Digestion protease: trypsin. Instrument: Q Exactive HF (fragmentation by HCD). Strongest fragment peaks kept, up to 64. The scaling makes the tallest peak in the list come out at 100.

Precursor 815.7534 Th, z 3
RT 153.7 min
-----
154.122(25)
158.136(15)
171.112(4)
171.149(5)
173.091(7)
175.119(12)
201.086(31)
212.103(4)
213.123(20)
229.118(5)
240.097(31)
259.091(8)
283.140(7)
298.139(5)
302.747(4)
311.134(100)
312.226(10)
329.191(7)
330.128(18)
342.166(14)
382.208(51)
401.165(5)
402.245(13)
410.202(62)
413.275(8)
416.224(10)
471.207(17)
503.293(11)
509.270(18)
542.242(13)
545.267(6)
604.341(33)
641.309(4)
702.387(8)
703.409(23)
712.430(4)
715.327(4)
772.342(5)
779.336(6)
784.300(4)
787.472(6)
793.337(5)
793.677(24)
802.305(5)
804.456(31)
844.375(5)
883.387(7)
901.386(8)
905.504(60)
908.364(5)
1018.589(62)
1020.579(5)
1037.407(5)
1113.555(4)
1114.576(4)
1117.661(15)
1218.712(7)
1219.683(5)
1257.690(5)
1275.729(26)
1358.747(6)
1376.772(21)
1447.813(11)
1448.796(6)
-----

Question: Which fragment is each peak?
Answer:
y1 +R 175.119
y4 +GGI 402.245
y5 +T 503.293
y6 +T 604.341
y7 +V 703.409
y8 +T 804.456
y9 +T 905.504
y10 +I 1018.589
y11 +V 1117.661
y12 +T 1218.712
y13 +G 1275.729
y14 +T 1376.772
y15 +A 1447.813
b2 +[Gln->pyro-Glu]-QQ 240.097
b3 +A 311.134
b4 +V 410.202
b5 +V 509.270
a2 212.103
a3 283.140
a4 382.208
int. AV 171.112
int. TA 173.091
int. VE 229.118

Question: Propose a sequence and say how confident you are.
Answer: [Gln->pyro-Glu]-QQAVVEDSGTATGTVITTVTTGGIR - 99%

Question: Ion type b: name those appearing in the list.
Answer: b2, b3, b4 and b5.